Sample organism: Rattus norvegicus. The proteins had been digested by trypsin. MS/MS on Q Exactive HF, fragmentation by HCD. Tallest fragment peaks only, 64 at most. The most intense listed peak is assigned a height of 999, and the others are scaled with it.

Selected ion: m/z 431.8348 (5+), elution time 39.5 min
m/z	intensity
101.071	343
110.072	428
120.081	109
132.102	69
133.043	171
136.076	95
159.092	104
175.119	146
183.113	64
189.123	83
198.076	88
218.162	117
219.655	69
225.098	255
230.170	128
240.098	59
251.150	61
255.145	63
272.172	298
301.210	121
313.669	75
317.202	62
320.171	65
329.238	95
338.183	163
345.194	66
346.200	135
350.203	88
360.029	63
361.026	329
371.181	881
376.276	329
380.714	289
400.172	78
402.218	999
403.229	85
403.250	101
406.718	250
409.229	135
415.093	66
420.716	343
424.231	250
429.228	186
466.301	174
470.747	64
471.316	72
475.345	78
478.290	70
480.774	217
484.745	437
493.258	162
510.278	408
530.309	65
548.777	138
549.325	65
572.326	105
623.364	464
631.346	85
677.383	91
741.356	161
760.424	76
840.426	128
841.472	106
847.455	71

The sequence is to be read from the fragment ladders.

The neutral mass of the precursor (m/z 431.8348, 5+) is 2154.138 Da.

Series: y; read from: C-terminus; start: water plus a proton (19.018):
y1 175.119: +156.101 = R
y2 272.172: +97.053 = P
y3 409.229: +137.057 = H
y4 510.278: +101.049 = T
y5 623.364: +113.086 = L/I
y6 760.424: +137.060 = H
y7 847.455: +87.031 = S
Last y ion to MH+: 1307.69 = a gap, left open

Beginning at a proton (1.007), read the b ions from the N-terminus:
b1 329.238: +328.231 = V with the terminal +229.16
b2 466.301: +137.063 = H
b4 741.356: +275.055 = a gap consistent with C(+57.02) + D
b5 840.426: +99.070 = V

b 840.426 plus y 847.455 differs from the neutral mass plus two protons by 468.27 = a gap, left open

Partial sequence: (tmt)-VH[gap 275.055]V[gap 468.27]SHLTHPR. L = Leu or Ile.

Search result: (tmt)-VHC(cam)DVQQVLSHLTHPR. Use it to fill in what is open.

Gap 275.055 -> C(cam)D (275.058)
Gap 468.27 -> QQVL (468.270)
Whole peptide: calculated 2154.132 Da, measured 2154.138.

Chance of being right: 0.99
Peaks accounted for:
imm Q: 101.071
imm H: 110.072
imm C(cam): 133.043
y1: 175.119
internal SH: 225.098
whole tag: 230.170
internal HL: 251.150
y2-NH3: 255.145
y2: 272.172
b3^2+: 313.669
internal LSH-H2O: 320.171
b1: 329.238
internal LSH: 338.183
b4^2+: 371.181
y6^2+: 380.714
y3: 409.229
b5^2+: 420.716
y7^2+: 424.231
b2: 466.301
y8^2+: 480.774
b6^2+: 484.745
y4-NH3: 493.258
y4: 510.278
y9^2+: 530.309
b7^2+: 548.777
y5: 623.364
b4: 741.356
y6: 760.424
b5: 840.426
y7: 847.455